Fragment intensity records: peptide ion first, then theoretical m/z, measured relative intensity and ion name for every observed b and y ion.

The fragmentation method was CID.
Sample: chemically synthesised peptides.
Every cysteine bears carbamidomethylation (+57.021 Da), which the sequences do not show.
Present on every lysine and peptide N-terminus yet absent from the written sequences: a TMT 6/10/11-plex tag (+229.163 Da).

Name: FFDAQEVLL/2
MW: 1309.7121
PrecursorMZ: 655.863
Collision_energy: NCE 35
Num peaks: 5
245.19 285 y(2)
524.31 71 b(2)
838.43 71 b(5)
967.47 357 b(6)
1066.54 999 b(7)

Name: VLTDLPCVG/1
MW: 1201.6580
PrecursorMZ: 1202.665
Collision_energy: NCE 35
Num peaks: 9
432.19 20 y(4)
442.32 50 b(2)
543.37 60 b(3)
658.40 999 b(4)
771.48 819 b(5)
868.53 40 b(6)
874.43 10 y(8)
1028.56 140 b(7)
1127.63 350 b(8)

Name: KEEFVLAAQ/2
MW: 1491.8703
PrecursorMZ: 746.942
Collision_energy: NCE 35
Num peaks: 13
496.79 130 b(4)^2+
546.33 330 b(5)^2+
587.43 10 b(1)
602.87 609 b(6)^2+
638.39 999 b(7)^2+
673.91 649 b(8)^2+
716.47 20 b(2)
845.51 20 b(3)
992.58 30 b(4)
1091.65 80 b(5)
1204.73 70 b(6)
1275.77 50 b(7)
1346.81 50 b(8)

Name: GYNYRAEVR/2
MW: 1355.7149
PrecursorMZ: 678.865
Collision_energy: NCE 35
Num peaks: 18
274.19 519 y(2)
287.19 10 b(1)
403.23 10 y(3)
442.23 30 b(5)^2+
450.26 80 b(2)
474.27 60 y(4)
535.77 30 y(8)^2+
542.27 70 b(7)^2+
564.30 90 b(3)
591.81 140 b(8)^2+
630.37 220 y(5)
727.36 50 b(4)
793.43 50 y(6)
883.46 60 b(5)
907.47 10 y(7)
954.50 30 b(6)
1083.54 999 b(7)
1182.61 170 b(8)

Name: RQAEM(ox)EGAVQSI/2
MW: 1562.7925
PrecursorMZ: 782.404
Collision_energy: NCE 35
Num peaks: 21
347.19 30 y(3)
386.27 40 b(1)
446.26 10 y(4)
495.75 60 b(6)^2+
514.33 10 b(2)
524.26 10 b(7)^2+
559.78 160 b(8)^2+
574.32 20 y(6)
585.37 60 b(3)
609.31 290 b(9)^2+
673.34 999 b(10)^2+
703.36 100 y(7)
714.41 180 b(4)
716.86 470 b(11)^2+
850.40 30 y(8)
861.45 40 b(5)
990.49 130 b(6)
1047.51 20 b(7)
1118.55 100 b(8)
1217.61 230 b(9)
1345.67 30 b(10)

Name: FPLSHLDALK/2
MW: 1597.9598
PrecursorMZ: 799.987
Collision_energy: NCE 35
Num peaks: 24
376.28 270 y(1)
377.24 390 b(1)
463.29 70 y(6)^2+
474.29 110 b(2)
489.36 110 y(2)
506.80 30 y(7)^2+
520.29 20 b(7)^2+
555.81 50 b(8)^2+
560.40 709 y(3)
563.35 10 y(8)^2+
587.38 110 b(3)
611.87 390 y(9)^2+
674.41 200 b(4)
675.42 300 y(4)
788.51 200 y(5)
811.47 140 b(5)
924.55 130 b(6)
925.57 220 y(6)
1012.60 160 y(7)
1039.58 699 b(7)
1110.61 90 b(8)
1125.68 40 y(8)
1222.74 999 y(9)
1223.70 460 b(9)

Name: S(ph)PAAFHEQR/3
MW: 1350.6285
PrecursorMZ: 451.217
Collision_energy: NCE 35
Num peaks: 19
175.12 170 y(1)
285.14 230 y(4)^2+
303.18 250 y(2)
358.68 160 y(5)^2+
394.20 300 y(6)^2+
397.17 360 b(1)
429.71 999 y(7)^2+
432.22 519 y(3)
460.72 130 b(6)^2+
478.24 390 y(8)^2+
494.22 60 b(2)
525.24 300 b(7)^2+
565.26 200 b(3)
569.28 240 y(4)
589.27 200 b(8)^2+
636.30 220 b(4)
716.35 70 y(5)
783.36 100 b(5)
787.38 50 y(6)

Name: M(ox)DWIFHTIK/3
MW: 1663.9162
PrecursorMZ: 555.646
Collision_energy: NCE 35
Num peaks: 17
364.24 372 y(4)^2+
376.28 465 y(1)
377.21 93 b(1)
437.77 163 y(5)^2+
489.36 697 y(2)
492.23 325 b(2)
494.31 46 y(6)^2+
538.27 604 b(6)^2+
587.35 558 y(7)^2+
588.79 465 b(7)^2+
590.41 999 y(3)
645.33 93 b(8)^2+
678.31 70 b(3)
727.47 232 y(4)
791.40 302 b(4)
874.53 116 y(5)
938.46 441 b(5)

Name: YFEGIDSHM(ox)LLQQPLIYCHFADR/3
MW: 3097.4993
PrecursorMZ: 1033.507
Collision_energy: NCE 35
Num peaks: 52
361.18 31 y(3)
393.23 31 b(1)
508.25 46 y(4)
540.30 31 b(2)
589.79 138 b(8)^2+
645.31 108 y(5)
646.32 46 y(10)^2+
663.31 430 b(9)^2+
669.34 92 b(3)
710.35 46 y(11)^2+
719.85 292 b(10)^2+
726.37 77 b(4)
774.37 46 y(12)^2+
776.39 338 b(11)^2+
805.34 138 y(6)
830.92 46 y(13)^2+
839.45 92 b(5)
840.42 400 b(12)^2+
887.46 31 y(14)^2+
904.45 599 b(13)^2+
952.97 46 b(14)^2+
954.48 538 b(6)
960.98 77 y(15)^2+
968.40 400 y(7)
1009.52 123 b(15)^2+
1041.51 184 b(7)
1066.06 123 b(16)^2+
1073.02 169 y(17)^2+
1081.49 123 y(8)
1130.54 31 y(18)^2+
1147.59 31 b(17)^2+
1178.57 108 b(8)
1187.08 15 y(19)^2+
1194.57 61 y(9)
1215.59 46 y(20)^2+
1227.61 46 b(18)^2+
1280.11 15 y(21)^2+
1291.63 999 y(10)
1296.13 15 b(19)^2+
1325.60 46 b(9)
1353.64 31 y(22)^2+
1369.67 46 b(20)^2+
1405.19 31 b(21)^2+
1419.68 200 y(11)
1438.69 46 b(10)
1462.70 169 b(22)^2+
1547.74 138 y(12)
1551.77 31 b(11)
1660.83 77 y(13)
1679.83 31 b(12)
1773.91 31 y(14)
1807.89 15 b(13)

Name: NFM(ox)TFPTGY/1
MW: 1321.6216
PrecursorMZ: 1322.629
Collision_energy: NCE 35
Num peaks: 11
437.20 20 y(4)
491.28 120 b(2)
584.27 10 y(5)
638.32 110 b(3)
685.32 50 y(6)
739.36 220 b(4)
886.43 999 b(5)
979.42 10 y(8)
983.49 30 b(6)
1084.53 180 b(7)
1141.55 300 b(8)